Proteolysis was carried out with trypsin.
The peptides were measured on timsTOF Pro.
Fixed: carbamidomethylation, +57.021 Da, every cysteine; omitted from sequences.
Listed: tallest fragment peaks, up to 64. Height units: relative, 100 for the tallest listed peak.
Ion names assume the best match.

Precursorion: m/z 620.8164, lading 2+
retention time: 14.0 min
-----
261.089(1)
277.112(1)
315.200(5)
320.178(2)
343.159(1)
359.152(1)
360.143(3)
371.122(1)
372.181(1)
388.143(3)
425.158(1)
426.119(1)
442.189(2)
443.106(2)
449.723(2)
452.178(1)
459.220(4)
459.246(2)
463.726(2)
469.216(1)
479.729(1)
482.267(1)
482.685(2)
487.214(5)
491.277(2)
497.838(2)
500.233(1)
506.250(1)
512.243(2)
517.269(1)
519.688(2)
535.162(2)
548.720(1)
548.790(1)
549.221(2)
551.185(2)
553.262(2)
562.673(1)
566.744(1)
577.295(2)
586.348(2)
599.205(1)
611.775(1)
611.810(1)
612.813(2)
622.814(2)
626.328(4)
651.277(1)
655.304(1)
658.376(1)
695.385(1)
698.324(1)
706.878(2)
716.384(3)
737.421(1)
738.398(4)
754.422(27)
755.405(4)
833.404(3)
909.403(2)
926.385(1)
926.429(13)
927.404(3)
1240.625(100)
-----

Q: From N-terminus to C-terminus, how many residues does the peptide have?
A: Residue count: 12.

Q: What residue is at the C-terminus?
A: Lysine, symbol K.

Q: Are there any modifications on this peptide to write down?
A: No, none.

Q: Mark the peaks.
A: 315.200 is y3; 754.422 is y7; 491.277 is y9^2+; 548.790 is y10^2+; 577.295 is y11^2+; 388.143 is b4; 487.214 is b5; 655.304 is b7; 926.429 is b9; 463.726 is b9^2+; 512.243 is b10^2+; 320.178 is y6-H2O^2+; 482.267 is y9-H2O^2+; 371.122 is b4-NH3; 909.403 is b9-NH3; 459.220 is a5; 611.810 is p-H2O^2+; 1240.625 is p; 343.159 is internal-DQV

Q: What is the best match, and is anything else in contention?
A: SGDQVPARDPAK (very strong)

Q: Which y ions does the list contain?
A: y3, y7, y9, y10 and y11.

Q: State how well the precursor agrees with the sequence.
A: The theoretical value, m/z 620.8177, yields a relative error of -2.0 ppm.

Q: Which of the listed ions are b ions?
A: b4, b5, b7, b9 and b10.